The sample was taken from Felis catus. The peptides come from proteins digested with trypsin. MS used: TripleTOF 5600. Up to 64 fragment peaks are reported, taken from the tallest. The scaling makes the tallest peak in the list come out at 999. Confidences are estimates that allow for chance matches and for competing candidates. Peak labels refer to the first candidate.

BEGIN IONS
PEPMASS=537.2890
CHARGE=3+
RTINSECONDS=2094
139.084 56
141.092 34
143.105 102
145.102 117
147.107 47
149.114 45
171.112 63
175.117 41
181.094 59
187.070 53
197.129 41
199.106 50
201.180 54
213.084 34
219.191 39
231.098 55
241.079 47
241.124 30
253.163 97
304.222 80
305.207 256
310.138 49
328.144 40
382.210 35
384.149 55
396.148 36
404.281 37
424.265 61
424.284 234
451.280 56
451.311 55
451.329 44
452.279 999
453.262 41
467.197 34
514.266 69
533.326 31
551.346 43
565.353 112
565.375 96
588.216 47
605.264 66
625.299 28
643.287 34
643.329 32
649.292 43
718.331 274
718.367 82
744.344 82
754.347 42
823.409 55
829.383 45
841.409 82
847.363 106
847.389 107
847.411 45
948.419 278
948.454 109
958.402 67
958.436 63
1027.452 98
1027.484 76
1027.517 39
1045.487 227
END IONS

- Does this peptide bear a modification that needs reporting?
  Yes (an iTRAQ 8-plex tag on the N-terminus).

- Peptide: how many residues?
  A total of 11 residues.

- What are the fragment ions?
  [(605.264, "y5"), (718.331, "y6"), (847.389, "y7"), (948.419, "y8"), (1045.487, "y9"), (452.279, "b1"), (565.375, "b2"), (187.070, "y2-H2O"), (588.216, "y5-NH3"), (829.383, "y7-H2O"), (1027.484, "y9-H2O"), (424.284, "a1"), (231.098, "int TE"), (514.266, "int LRED")]

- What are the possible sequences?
  [+304.2054]-FLPTELREDEG - fairly confident, 90%

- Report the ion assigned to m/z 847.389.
  You are looking at y7 at m/z 847.389, which corresponds to the last 7 residues (ELREDEG), charge 1+.

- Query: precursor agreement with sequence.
  The error is +9.3 ppm, given a calculated m/z of 537.2840.

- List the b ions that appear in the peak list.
  b1 and b2.